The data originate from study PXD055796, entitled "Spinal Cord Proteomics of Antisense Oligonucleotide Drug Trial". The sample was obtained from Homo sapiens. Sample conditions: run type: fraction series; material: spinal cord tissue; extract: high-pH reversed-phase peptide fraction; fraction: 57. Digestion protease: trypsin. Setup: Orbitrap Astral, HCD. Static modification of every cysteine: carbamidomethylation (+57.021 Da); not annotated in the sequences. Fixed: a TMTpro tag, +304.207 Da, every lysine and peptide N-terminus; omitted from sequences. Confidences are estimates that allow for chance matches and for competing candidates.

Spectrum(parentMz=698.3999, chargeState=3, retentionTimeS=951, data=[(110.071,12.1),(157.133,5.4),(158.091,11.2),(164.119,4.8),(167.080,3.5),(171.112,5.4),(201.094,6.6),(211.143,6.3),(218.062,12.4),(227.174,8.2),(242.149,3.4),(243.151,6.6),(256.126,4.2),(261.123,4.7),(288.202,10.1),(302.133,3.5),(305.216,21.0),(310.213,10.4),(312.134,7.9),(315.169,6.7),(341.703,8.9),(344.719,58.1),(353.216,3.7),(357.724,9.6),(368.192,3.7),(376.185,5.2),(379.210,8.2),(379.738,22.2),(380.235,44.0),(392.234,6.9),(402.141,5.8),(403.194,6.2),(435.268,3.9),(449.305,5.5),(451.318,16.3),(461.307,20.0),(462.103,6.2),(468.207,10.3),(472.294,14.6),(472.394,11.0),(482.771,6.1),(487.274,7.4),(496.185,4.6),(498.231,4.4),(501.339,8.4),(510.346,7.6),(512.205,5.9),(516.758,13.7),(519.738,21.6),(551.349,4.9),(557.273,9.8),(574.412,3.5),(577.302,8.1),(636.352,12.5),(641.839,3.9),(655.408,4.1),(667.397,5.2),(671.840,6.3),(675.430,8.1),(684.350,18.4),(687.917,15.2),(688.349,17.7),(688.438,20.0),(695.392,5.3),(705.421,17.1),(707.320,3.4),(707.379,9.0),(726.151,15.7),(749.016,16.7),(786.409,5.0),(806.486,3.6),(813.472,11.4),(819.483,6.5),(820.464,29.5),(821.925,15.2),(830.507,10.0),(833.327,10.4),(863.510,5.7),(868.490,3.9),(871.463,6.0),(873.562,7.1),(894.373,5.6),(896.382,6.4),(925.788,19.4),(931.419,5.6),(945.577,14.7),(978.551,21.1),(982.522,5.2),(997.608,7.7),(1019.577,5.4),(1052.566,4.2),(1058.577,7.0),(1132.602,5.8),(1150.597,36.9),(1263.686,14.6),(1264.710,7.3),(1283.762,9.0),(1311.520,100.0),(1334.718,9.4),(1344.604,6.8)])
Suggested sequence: VGLNAALCGLIANSLFR (confident)
PTMs: only the fixed ones | Elemental formula: C87[13C]7H158N24[15N]2O25S | Theoretical neutral mass: 2092.1788 Da | Share of listed intensity explained: 20% | Backbone bonds with an ion: 9 of 16 | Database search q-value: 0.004 | Protein's organism: Homo sapiens | Order not shown by the fragments: V1-G2, L3-N4, C8-L10, N13-S14, L15-R17
What each peak is: 158.091 [y1-NH3], 305.216 [cleaved tag], 435.268 [y3], 461.307 [b2], 487.274 [y9-NH3²⁺], 636.352 [y5], 688.438 [b4], 707.379 [y6], 813.472 [b6-NH3], 820.464 [y7], 830.507 [b6], 1132.602 [y10-H2O], 1150.597 [y10], 1263.686 [y11], 1334.718 [y12]